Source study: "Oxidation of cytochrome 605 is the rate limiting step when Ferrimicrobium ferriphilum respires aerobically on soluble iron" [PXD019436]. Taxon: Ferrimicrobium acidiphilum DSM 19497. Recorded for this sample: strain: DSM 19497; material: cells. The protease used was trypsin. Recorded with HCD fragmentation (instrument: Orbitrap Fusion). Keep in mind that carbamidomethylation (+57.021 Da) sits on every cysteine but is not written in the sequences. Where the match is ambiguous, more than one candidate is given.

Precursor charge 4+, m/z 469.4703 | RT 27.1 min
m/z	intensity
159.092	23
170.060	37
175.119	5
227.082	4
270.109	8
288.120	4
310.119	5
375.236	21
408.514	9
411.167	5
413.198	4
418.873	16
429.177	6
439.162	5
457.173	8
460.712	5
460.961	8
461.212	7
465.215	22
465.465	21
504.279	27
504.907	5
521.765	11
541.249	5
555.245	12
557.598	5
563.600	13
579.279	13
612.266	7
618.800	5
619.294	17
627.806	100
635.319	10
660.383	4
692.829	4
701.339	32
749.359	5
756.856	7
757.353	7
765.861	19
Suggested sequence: WGTEFPDRHNMESLR [0.99]
Calculated monoisotopic mass: 1873.8530 Da
Matched intensity: 77%
Backbone bonds with an ion: 11 of 14
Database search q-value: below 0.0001
Order not shown by the fragments: G2-T3, R8-H9, S13-L14
Peak assignments:
159.092	23	W immonium
170.060	37	?
175.119	5	y1+
227.082	4	?
270.109	8	internal GTE-H2O
288.120	4	internal GTE
310.119	5	?
375.236	21	y3+
408.514	9	?
411.167	5	?
413.198	4	?
418.873	16	y10+++
429.177	6	?
439.162	5	?
457.173	8	?
460.712	5	?
460.961	8	?
461.212	7	?
465.215	22	precursor-NH3++++
465.465	21	precursor-NH3++++ 13C
504.279	27	y4+
504.907	5	?
521.765	11	y8++
541.249	5	?
555.245	12	b9-NH3++
557.598	5	?
563.600	13	y14+++
579.279	13	y9++
612.266	7	b10-NH3++
618.800	5	y10-H2O++
619.294	17	y10-NH3++
627.806	100	y10++
635.319	10	y5+
660.383	4	?
692.829	4	y11-NH3++
701.339	32	y11++
749.359	5	y6+
756.856	7	y12-H2O++
757.353	7	y12-NH3++
765.861	19	y12++